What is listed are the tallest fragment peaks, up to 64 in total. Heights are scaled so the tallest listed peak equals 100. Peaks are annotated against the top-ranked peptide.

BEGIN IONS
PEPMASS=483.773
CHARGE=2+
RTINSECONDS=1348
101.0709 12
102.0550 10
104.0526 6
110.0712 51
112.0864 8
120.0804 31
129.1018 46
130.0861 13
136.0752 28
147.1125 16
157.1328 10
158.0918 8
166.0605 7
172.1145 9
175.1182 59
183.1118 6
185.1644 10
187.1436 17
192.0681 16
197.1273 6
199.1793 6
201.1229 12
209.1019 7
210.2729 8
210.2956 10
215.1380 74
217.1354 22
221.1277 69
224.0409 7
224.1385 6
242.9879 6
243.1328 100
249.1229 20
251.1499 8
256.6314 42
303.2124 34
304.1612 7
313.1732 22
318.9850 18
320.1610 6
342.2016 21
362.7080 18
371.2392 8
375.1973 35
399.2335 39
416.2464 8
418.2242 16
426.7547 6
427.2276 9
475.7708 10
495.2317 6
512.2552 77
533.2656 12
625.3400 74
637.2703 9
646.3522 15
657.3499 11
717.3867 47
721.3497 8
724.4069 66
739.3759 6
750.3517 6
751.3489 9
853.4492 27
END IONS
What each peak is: 243.1328: b2, 512.2552: y4, 215.1380: a2, 625.3400: y5, 724.4069: y6, 175.1182: y1, 110.0712: immonium H, 256.6314: y4^2, 375.1973: y3, 853.4492: y7, 313.1732: y5^2, 342.2016: b3, 362.7080: y6^2, 418.2242: y7-18^2, 102.0550: immonium E, 427.2276: y7^2, 158.0918: y1-17, 112.0864: immonium R-17, 251.1499: LH internal, 209.1019: HA internal, 304.1612: y2, 495.2317: y4-17
Sequences that fit:
1. LEVLHAER (probable, 90%)
2. IEVLHAER (outside chance, 10%)
Mods: none; Calculated mass: 965.5294 Da; Backbone bonds with an ion: 7 of 7; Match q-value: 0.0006; Residues whose order the peaks leave open: none

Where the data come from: The digest was prepared with trypsin. These spectra were measured on Q Exactive HF.